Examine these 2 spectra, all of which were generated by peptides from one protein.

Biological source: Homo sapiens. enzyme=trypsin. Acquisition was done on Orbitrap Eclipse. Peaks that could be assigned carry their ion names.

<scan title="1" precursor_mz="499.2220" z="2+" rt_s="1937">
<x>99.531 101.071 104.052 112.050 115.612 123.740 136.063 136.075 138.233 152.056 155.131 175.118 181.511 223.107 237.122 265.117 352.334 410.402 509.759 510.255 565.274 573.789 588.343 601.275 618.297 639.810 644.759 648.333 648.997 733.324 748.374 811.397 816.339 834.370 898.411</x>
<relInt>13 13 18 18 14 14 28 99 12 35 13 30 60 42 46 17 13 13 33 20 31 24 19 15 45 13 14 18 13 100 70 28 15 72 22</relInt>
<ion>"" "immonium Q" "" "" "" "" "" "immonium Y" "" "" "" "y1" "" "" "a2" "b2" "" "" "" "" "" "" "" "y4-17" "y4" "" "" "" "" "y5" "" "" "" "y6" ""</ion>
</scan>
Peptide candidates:
  YTDQWER, probable

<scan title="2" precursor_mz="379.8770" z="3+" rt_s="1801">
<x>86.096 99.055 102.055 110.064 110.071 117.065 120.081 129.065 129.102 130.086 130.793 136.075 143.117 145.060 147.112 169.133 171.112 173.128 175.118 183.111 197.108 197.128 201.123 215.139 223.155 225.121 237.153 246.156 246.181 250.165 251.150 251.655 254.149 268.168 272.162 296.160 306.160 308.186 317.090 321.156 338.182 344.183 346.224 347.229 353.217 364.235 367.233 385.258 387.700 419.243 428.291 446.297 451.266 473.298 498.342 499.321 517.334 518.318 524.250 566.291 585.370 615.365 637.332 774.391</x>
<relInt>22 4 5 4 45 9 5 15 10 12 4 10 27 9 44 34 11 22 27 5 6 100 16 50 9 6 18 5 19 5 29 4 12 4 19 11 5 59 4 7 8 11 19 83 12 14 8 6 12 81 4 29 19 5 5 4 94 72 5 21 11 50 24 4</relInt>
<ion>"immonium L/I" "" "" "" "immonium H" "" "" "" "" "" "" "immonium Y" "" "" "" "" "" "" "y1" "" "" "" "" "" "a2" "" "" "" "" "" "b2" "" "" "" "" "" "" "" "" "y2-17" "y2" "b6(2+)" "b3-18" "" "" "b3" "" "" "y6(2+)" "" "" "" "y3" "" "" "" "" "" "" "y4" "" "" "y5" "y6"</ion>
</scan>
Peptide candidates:
  HIIHADIYR, confident

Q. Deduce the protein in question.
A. Methionine--tRNA ligase, cytoplasmic (MARS1, P56192).

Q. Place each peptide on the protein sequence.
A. HIIHADIYR (337-345), YTDQWER (532-538).

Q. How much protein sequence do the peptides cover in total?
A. Covered residues: 16/900 (2%).